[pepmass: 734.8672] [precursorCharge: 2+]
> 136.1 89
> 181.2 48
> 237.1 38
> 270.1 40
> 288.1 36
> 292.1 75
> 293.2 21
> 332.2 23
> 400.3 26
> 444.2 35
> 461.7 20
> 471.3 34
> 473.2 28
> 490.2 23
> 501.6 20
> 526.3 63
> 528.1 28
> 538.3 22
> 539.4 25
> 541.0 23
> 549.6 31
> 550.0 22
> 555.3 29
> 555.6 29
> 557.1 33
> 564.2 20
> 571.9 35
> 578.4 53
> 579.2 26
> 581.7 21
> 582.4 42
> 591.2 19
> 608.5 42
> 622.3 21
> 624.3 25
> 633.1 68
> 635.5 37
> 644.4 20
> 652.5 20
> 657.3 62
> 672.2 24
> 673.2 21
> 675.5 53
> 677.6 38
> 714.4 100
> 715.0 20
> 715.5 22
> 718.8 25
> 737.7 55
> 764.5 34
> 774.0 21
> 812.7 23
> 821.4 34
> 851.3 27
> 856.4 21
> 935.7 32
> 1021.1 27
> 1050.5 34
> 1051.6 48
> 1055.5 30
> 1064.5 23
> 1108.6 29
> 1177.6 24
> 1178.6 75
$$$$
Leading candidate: YQLENGSVSSGVTK (0.99)
Elemental formula: C62H101N17O24; Theoretical neutral mass: 1467.7205 Da; Mass error: -0.5 ppm; Matched intensity: 17%; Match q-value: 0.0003; Protein: Metallophosphatase (Tery_4609, Q10VZ1); Location: 172-185; Species: Trichodesmium erythraeum; Order not shown by the fragments: Y1-Q2, S9-K14
Peaks accounted for:
292.1 → b2
578.4 → y6
677.6 → y7
764.5 → y8
821.4 → y9
935.7 → y10
473.2 → y5-H2O
579.2 → y6 isotope
1177.6 → y12
1064.5 → y11

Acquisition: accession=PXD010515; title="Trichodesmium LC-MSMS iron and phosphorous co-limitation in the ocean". Sample: Trichodesmium erythraeum IMS101. Recorded for this sample: strain: IMS101. Digest: trypsin. The data come from Orbitrap Fusion. The fragment scans are low resolution (about ±0.5 m/z).